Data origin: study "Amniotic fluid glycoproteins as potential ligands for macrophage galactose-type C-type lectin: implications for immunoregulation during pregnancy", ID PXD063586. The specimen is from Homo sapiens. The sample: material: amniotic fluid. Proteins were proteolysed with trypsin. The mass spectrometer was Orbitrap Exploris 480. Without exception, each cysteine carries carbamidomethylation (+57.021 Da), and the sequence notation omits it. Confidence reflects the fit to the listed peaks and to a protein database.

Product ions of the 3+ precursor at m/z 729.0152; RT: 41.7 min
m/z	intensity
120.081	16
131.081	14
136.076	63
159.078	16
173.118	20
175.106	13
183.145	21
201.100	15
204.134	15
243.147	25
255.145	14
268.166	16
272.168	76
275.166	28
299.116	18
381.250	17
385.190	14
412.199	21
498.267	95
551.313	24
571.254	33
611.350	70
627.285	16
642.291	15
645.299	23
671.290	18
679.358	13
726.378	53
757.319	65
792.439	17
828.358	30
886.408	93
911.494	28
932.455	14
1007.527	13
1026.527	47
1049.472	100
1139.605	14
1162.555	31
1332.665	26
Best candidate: [Delta:H(2)C(2)]-IMNGEADAMSLDGGFVYIAGK (very likely)
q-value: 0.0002 | Protein's organism: Homo sapiens | Precursor neutral mass: 2184.024 Da | Order not shown by the fragments: I1-N3, G4-E5, M9-S10, G13-V16, Y17-A19, G20-K21
What each peak is:
- immonium F, 120.081
- immonium Y, 136.076
- y2, 204.134
- b3, 385.190
- y5, 551.313
- b5, 571.254
- b6, 642.291
- b7, 757.319
- b8, 828.358
- y9, 911.494
- y10, 1026.527
- y11, 1139.605